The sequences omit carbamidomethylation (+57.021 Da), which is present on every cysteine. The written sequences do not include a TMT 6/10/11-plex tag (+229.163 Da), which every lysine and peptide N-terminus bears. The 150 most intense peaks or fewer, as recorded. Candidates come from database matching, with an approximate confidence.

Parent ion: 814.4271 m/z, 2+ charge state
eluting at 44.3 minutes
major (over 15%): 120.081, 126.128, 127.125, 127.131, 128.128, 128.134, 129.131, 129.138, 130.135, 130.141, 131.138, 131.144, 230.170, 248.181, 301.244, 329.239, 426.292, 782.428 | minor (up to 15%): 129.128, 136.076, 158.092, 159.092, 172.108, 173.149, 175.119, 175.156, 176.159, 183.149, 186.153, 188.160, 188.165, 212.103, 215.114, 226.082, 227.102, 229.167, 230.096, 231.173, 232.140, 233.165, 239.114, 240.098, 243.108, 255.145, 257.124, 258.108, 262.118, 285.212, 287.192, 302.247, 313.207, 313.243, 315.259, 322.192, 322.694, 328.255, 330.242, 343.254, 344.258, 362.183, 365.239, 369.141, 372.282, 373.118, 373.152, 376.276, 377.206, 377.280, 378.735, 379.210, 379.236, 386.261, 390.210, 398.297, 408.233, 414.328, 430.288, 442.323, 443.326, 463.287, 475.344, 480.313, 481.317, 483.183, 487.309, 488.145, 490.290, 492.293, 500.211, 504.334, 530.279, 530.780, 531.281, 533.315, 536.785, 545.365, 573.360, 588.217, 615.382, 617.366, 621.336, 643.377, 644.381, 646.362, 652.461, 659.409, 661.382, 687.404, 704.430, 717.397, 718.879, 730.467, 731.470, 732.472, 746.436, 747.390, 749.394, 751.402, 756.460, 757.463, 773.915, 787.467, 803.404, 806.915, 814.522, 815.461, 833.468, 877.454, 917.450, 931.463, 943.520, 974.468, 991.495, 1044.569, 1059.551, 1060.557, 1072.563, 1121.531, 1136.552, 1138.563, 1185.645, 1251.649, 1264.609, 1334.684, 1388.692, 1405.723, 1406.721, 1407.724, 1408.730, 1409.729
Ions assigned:
| m/z | ion |
|---|---|
| 230.170 | intact tag |
| 128.134 | tag reporter |
| 126.128 | tag reporter |
| 129.138 | tag reporter |
| 130.135 | tag reporter |
| 127.131 | tag reporter |
| 128.128 | tag reporter |
| 131.144 | tag reporter |
| 130.141 | tag reporter |
| 131.138 | tag reporter |
| 127.125 | tag reporter |
| 129.131 | tag reporter |
| 782.428 | precursor-CH4SO^2 |
| 426.292 | b2-CH4SO |
| 120.081 | imm(F) |
| 175.119 | y1 |
| 687.404 | b4-CH4SO |
| 231.173 | intact tag iso1 |
| 1251.649 | y10 |
| 492.293 | y4 |
| 1072.563 | b7-CH4SO |
| 1138.563 | y9 |
| 573.360 | b3-CH4SO |
| 815.461 | b5-CH4SO |
| 158.092 | y1-NH3 |
| 991.495 | y8 |
| 362.183 | y3-NH3 |
| 377.206 | b1 |
| 943.520 | b6-CH4SO |
| 379.210 | y3 |
| 490.290 | b2 |
| 232.140 | y2 |
| 749.394 | y6 |
| 621.336 | y5 |
| 974.468 | y8-NH3 |
| 877.454 | y7 |
| 1121.531 | y9-NH3 |
| 215.114 | y2-NH3 |
| 1185.645 | b8-CH4SO |
| 751.402 | b4 |
| 1136.552 | b7 |
| 129.128 | tag reporter |
Ranking: {"M[Oxidation]LFNQQELFGR": "99%"}
Chemical formula: C70[13C]4H115N18[15N]O20S; Calculated monoisotopic mass: 1626.8391 Da; Stretches of unproven order: none

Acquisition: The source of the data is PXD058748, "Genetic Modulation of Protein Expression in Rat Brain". Sample origin: Rattus norvegicus. The sample: material: whole brain. The proteins underwent trypsin digestion. Fragment spectra were generated by HCD and measured on Orbitrap Fusion.